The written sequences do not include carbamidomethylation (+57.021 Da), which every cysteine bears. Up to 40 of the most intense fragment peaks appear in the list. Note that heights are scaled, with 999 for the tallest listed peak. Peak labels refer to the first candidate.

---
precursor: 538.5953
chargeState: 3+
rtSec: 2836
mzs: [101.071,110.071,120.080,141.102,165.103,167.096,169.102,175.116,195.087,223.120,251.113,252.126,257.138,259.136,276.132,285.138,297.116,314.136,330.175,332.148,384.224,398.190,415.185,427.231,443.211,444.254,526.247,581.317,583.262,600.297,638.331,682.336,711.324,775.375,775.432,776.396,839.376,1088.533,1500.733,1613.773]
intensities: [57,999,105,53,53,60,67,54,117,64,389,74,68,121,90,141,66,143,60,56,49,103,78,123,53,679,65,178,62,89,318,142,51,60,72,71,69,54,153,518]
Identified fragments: 101.07 Imm-Q; 110.07 Imm-H; 120.08 Imm-F; 165.10 y3-H2O^2; 175.12 y1; 195.09 internal HG; 223.12 a2; 251.11 b2; 259.14 y2-NH3; 276.13 internal FQ; 330.18 y3-NH3; 332.15 internal HGH; 398.19 b3; 427.23 y4-NH3; 444.25 y4; 526.25 b4; 581.32 y5; 583.26 b5; 600.30 y11-NH3^2; 638.33 y6; 682.34 y12^2; 711.32 b6; 839.38 b7; 1088.53 y10; 1500.73 y13; 1613.77 prec
Matches:
#1 [+42.0106]-AHFQGQQHGHPATR: 99%
Mods: acetylation on the N-terminus; Formula: C69H100N26O20; Monoisotopic mass: 1612.7607 Da; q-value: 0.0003; Measured neutral mass: 1612.764 Da; Order taken from the database: P11-T13

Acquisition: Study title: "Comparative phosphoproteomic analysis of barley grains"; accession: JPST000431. The sample: organism: Hordeum vulgare; material: seed embryo; extract: phosphopeptide enrichment (HAMMOC). The peptides result from digestion with trypsin. Acquired on TripleTOF 5600.